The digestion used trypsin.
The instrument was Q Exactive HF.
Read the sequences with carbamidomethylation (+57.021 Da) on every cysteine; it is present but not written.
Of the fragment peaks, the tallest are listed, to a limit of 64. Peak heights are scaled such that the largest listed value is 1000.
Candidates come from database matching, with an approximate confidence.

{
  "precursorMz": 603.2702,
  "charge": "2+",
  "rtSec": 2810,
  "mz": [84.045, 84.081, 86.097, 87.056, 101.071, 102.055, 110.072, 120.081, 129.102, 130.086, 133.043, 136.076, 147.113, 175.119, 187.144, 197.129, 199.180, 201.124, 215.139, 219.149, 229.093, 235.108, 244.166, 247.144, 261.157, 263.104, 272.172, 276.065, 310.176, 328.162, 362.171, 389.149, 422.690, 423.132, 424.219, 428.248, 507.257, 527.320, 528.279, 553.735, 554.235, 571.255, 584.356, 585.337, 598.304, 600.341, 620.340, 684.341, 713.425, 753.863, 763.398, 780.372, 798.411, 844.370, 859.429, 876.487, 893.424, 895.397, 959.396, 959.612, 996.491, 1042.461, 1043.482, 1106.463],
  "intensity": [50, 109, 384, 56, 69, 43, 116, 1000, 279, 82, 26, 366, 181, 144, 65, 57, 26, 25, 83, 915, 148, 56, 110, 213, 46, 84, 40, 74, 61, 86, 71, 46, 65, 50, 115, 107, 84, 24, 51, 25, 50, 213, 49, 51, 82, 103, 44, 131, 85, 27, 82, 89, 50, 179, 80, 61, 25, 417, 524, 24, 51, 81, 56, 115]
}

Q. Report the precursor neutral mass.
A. It comes to 1204.526 Da, via (m/z − 1.00728) × 2.

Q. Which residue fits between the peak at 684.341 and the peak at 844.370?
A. The distance between the peaks is 160.029, which fits the residue mass of cysteine (C) with carbamidomethylation, 160.031.

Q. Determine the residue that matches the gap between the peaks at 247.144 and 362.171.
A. The residue mass of aspartate (D) is 115.027, which matches the gap of 115.027.

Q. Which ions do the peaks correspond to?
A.
  84.08 imm(K-NH3)
  86.10 imm(L/I)
  87.06 imm(N)
  120.08 imm(F)
  129.10 y1-H2O+
  130.09 y1-NH3+
  133.04 imm(C(cam))
  136.08 imm(Y)
  147.11 y1+
  219.15 a2+
  235.11 internal FD-CO
  247.14 b2+
  263.10 internal FD
  276.07 internal DC
  310.18 y2+
  362.17 b3+
  389.15 internal DCI
  422.69 y6++
  423.13 internal FDC
  424.22 y3+
  507.26 y4-CH4SO+
  553.74 y8++
  571.26 y4+
  620.34 y5-CH4SO+
  684.34 y5+
  780.37 y6-CH4SO+
  844.37 y6+
  895.40 y7-CH4SO+
  959.40 y7+
  1042.46 y8-CH4SO+
  1106.46 y8+

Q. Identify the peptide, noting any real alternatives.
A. VFDCIM(ox)NYK
Probability correct: 0.99

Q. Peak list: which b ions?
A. b2 and b3.